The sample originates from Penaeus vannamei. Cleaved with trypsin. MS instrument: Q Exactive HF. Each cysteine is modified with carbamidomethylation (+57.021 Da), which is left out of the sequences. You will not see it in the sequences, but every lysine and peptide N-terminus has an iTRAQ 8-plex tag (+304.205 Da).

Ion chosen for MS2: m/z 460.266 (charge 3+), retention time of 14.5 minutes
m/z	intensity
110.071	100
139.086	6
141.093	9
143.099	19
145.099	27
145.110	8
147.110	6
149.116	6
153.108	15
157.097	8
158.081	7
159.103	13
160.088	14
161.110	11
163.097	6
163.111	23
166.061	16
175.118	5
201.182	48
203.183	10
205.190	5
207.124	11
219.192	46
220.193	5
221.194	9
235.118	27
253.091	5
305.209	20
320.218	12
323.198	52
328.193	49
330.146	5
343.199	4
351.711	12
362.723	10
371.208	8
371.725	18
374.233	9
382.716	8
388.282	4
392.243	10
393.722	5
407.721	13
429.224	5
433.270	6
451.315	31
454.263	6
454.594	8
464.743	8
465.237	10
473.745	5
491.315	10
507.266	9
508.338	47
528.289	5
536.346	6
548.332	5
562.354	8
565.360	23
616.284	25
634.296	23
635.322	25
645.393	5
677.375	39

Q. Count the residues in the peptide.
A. 7 residues.

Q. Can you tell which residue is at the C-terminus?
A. Lysine, written K.

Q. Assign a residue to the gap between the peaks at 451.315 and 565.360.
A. The separation is 114.045, consistent with asparagine (N) at residue mass 114.043.

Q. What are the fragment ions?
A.
451.32 → y1+ +K
565.36 → y2+ +N
351.71 → y3++ +H
392.24 → b1+ +S
491.32 → b2+ +V
562.35 → b3+ +A
677.38 → b4+ +D
407.72 → b5++ +H
464.74 → b6++ +N
548.33 → y2-NH3+
343.20 → y3-NH3++
454.26 → precursor-H2O+++
454.59 → precursor-NH3+++
110.07 → immonium H
305.21 → whole tag

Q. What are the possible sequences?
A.
1) SVADHNK, probability 0.99

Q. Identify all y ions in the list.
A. y1, y2 and y3.